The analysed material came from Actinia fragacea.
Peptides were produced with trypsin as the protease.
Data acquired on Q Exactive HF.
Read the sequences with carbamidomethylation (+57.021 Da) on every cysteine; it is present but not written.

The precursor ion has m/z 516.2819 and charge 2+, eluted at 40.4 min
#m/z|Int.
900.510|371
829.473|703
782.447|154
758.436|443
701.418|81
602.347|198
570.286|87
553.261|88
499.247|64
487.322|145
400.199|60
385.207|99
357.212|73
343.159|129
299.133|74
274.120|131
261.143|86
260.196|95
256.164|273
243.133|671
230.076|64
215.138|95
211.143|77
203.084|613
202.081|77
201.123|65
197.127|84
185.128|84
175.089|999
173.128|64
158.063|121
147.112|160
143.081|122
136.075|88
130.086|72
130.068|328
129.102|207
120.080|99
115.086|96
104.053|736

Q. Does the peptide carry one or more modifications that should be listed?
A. Modifications to report: none.

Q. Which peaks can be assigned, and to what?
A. 104.053: immonium M; 115.086: internal AA-CO; 129.102: y1-H2O; 130.086: y1-NH3; 143.081: internal AA; 147.112: y1; 175.089: a2; 202.081: internal DN-CO; 203.084: b2; 230.076: internal DN; 260.196: y2; 274.120: b3; 343.159: internal DNL; 487.322: y4; 602.347: y5; 701.418: y6; 758.436: y7; 829.473: y8; 900.510: y9

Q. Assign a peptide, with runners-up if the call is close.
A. MAAGVDNLLK - 0.99

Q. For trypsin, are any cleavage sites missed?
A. No missed sites.

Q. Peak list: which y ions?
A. y1, y2, y4, y5, y6, y7, y8 and y9.

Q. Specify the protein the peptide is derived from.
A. Alpha-adducin-like (LOC116296815, A0A6P8HWJ8, Actinia tenebrosa), residues 305 to 314.

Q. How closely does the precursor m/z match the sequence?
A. theoretical_mz=516.2813; error=+1.1 ppm.